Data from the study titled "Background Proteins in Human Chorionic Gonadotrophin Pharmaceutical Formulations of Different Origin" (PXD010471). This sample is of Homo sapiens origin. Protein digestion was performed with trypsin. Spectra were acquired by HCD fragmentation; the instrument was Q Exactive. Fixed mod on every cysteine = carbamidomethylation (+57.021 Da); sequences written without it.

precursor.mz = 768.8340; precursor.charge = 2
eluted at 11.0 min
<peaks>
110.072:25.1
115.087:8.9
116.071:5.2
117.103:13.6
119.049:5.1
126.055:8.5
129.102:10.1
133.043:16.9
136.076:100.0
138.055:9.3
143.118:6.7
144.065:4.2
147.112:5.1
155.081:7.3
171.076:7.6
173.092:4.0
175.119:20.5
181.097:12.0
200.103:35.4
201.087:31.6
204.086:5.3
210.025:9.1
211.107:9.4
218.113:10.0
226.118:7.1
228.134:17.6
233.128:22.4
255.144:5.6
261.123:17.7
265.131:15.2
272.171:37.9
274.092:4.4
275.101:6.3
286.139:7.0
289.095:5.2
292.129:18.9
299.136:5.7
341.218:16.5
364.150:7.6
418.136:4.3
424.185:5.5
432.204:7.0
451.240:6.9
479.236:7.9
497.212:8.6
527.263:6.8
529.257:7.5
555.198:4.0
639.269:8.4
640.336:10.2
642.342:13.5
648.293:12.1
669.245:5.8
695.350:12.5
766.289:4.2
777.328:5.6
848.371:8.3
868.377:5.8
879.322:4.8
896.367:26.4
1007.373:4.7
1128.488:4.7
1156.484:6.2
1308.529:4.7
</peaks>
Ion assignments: [(218.11, "y2"), (228.13, "b2"), (479.24, "b4"), (639.27, "b5"), (896.37, "b7"), (497.21, "b8 2+"), (1156.48, "b9"), (200.10, "y2-H2O"), (201.09, "y2-NH3"), (364.15, "y3-NH3"), (211.11, "b2-NH3"), (451.24, "a4"), (868.38, "a7"), (1128.49, "a9"), (418.14, "int CQE"), (424.19, "int PYY"), (555.20, "int HCQE"), (110.07, "H immonium"), (133.04, "C(cam) immonium"), (136.08, "Y immonium")]
ID: VQNHCQEPYYQA
P(correct): 99%
Alternative assignments: none found
Modified residues: only the fixed ones
Molecular formula: C66H93N19O22S
Monoisotopic mass: 1535.6463 Da
Error: +4.6 ppm
Bonds covered: 7 of 11
Organism: Homo sapiens